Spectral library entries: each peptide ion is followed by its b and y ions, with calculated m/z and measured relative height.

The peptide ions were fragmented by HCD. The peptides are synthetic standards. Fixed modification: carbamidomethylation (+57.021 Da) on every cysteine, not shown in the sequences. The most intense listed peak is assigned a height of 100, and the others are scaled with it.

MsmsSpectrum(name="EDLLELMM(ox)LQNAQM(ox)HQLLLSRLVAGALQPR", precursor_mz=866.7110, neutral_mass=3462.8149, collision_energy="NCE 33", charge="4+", mz_array=[175.119, 245.077, 272.172, 358.161, 471.245, 584.352, 600.288, 640.372, 640.893, 641.373, 697.436, 706.737, 712.410, 713.372, 744.751, 753.978, 787.438, 818.007, 825.132, 874.144, 886.536, 917.824, 918.145, 955.519, 960.054, 998.533, 1024.083, 1059.602, 1116.623, 1180.653], intensity_array=[17, 85, 11, 100, 28, 19, 33, 7, 21, 16, 24, 8, 15, 14, 22, 16, 12, 20, 45, 47, 32, 59, 91, 35, 14, 44, 29, 23, 39, 21], label=["y1", "b2", "y2", "b3", "b4", "y5", "b5", "y17³⁺", "y12²⁺", "y6", "y13²⁺", "y19³⁺", "y7", "b6", "y20³⁺", "y14²⁺", "y21³⁺", "y15²⁺", "y22³⁺", "y23³⁺", "y16²⁺", "y24³⁺", "b23³⁺", "y25³⁺", "y17²⁺", "y26³⁺", "y18²⁺", "y19²⁺", "y20²⁺", "y21²⁺"])

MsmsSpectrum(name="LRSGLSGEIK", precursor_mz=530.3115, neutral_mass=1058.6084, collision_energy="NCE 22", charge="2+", mz_array=[147.113, 260.197, 270.192, 400.717, 457.259, 671.383, 790.430, 800.426, 913.510], intensity_array=[24, 82, 6, 6, 5, 3, 7, 100, 36], label=["y1", "y2", "b2", "b8²⁺", "b9²⁺", "b7", "y8", "b8", "b9"])

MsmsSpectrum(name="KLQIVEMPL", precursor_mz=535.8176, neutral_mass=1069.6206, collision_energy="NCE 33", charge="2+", mz_array=[132.102, 229.155, 242.186, 291.702, 356.224, 360.195, 370.245, 483.329, 582.397, 711.440, 842.480], intensity_array=[1, 100, 1, 1, 1, 4, 3, 5, 5, 17, 23], label=["y1", "y2", "b2", "b5²⁺", "b6²⁺", "y3", "b3", "b4", "b5", "b6", "b7"])

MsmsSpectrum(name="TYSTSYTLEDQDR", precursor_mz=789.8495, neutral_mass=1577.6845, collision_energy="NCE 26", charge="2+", mz_array=[175.119, 265.118, 290.146, 352.150, 418.204, 533.231, 540.230, 657.794, 662.274, 703.293, 775.358, 804.341, 876.406, 917.425, 1039.469, 1126.501, 1227.549, 1314.581], intensity_array=[11, 45, 5, 14, 7, 21, 6, 9, 31, 7, 31, 5, 67, 6, 51, 53, 34, 100], label=["y1", "b2", "y2", "b3", "y3", "y4", "b5", "y11²⁺", "y5", "b6", "y6", "b7", "y7", "b8", "y8", "y9", "y10", "y11"])

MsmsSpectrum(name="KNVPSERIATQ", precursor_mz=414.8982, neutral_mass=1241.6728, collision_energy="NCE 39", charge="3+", mz_array=[147.076, 243.145, 248.124, 342.214, 406.225, 439.266, 462.767, 498.285, 526.298, 811.442], intensity_array=[100, 44, 16, 95, 50, 4, 13, 11, 4, 7], label=["y1", "b2", "y2", "b3", "b7²⁺", "b4", "b8²⁺", "b9²⁺", "b5", "b7"])

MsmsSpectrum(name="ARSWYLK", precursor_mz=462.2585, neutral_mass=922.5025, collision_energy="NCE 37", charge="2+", mz_array=[147.113, 228.146, 251.132, 260.197, 315.178, 423.260, 501.257, 664.320, 696.372, 777.404], intensity_array=[57, 12, 5, 14, 12, 3, 59, 100, 2, 12], label=["y1", "b2", "b4²⁺", "y2", "b3", "y3", "b4", "b5", "y5", "b6"])

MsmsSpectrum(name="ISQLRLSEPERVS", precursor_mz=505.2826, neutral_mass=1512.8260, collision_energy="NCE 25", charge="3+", mz_array=[106.050, 201.123, 205.118, 294.161, 299.687, 329.182, 356.229, 361.219, 399.745, 442.266, 464.267, 490.262, 536.791, 587.315, 593.333, 598.367, 657.362, 700.878, 704.899, 711.451, 716.357, 798.483, 803.389, 916.473, 927.526], intensity_array=[2, 14, 1, 14, 1, 1, 1, 1, 1, 1, 3, 1, 4, 19, 15, 2, 52, 100, 1, 1, 2, 1, 1, 1, 3], label=["y1", "b2", "y2", "y5²⁺", "b5²⁺", "b3", "b6²⁺", "y3", "b7²⁺", "b4", "b8²⁺", "y4", "y9²⁺", "y5", "y10²⁺", "b5", "y11²⁺", "y12²⁺", "b12²⁺", "b6", "y6", "b7", "y7", "y8", "b8"])

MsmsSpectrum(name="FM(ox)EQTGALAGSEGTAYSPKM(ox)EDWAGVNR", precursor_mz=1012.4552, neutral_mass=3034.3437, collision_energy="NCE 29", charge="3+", mz_array=[175.119, 289.162, 295.111, 388.230, 424.154, 445.252, 516.289, 552.212, 611.288, 653.260, 659.814, 702.368, 710.281, 781.319, 784.862, 817.395, 820.380, 870.904, 894.403, 899.415, 946.438, 965.440, 1007.452, 1035.963, 1071.481, 1093.473, 1128.024, 1163.542, 1192.053, 1221.568, 1242.577, 1306.606, 1318.621, 1371.127, 1405.653, 1568.716, 1639.753], intensity_array=[10, 13, 100, 3, 50, 19, 13, 31, 2, 13, 16, 60, 5, 13, 6, 11, 6, 4, 7, 16, 10, 7, 18, 45, 49, 10, 31, 13, 37, 4, 27, 7, 33, 7, 20, 7, 5], label=["y1", "y2", "b2", "y3", "b3", "y4", "y5", "b4", "y10²⁺", "b5", "y11²⁺", "y6", "b6", "b7", "y13²⁺", "y7", "y14²⁺", "y15²⁺", "b8", "y16²⁺", "y8", "b9", "y18²⁺", "y19²⁺", "y20²⁺", "y9", "y21²⁺", "y22²⁺", "y23²⁺", "y10", "y24²⁺", "y25²⁺", "y11", "y26²⁺", "y12", "y13", "y14"])

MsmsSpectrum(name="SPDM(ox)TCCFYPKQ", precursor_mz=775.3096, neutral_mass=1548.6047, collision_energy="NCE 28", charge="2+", mz_array=[147.076, 185.092, 275.171, 300.119, 372.224, 447.154, 535.287, 552.236, 708.233, 731.794, 842.387, 1002.417, 1015.332, 1103.465, 1178.395, 1365.527], intensity_array=[9, 9, 24, 15, 100, 13, 15, 5, 4, 11, 8, 9, 15, 16, 14, 8], label=["y1", "b2", "y2", "b3", "y3", "b4", "y4", "y8²⁺", "b6", "y11²⁺", "y6", "y7", "b8", "y8", "b9", "y10"])